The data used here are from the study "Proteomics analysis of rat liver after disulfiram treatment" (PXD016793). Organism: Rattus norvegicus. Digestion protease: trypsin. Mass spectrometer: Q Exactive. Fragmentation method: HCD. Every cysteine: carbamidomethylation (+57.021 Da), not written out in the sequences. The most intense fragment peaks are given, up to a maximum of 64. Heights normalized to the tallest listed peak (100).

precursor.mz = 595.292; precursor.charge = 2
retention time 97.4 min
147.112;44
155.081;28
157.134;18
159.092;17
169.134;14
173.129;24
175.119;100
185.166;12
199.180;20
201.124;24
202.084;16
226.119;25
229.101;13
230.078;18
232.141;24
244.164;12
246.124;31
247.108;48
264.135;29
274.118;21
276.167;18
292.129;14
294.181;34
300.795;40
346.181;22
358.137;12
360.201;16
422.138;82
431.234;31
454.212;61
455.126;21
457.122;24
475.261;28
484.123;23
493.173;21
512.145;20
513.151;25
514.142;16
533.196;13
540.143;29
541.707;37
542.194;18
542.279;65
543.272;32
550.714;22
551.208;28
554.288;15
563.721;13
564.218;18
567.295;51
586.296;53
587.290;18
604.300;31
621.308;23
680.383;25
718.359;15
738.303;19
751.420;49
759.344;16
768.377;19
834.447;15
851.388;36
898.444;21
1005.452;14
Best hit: QYM[Oxidation]ALLCFK
Probability: 99%
Other candidates: -
PTMs: oxidation on M3
Molecular formula: C54H84N12O14S2
Bonds covered: 7 of 8
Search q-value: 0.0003
Protein match: Xylulose kinase (Xylb, Q3MIF4)
Protein positions: 329-337
Taxon: Rattus norvegicus
Peak assignments:
m/z 147.112: y1
m/z 264.135: a2
m/z 274.118: b2-H2O
m/z 292.129: b2
m/z 294.181: y2
m/z 422.138: b3-NH3
m/z 454.212: y3
m/z 493.173: b4-NH3
m/z 567.295: y4
m/z 680.383: y5
m/z 718.359: b6-H2O
m/z 751.420: y6
m/z 834.447: y7-CH4SO
m/z 898.444: y7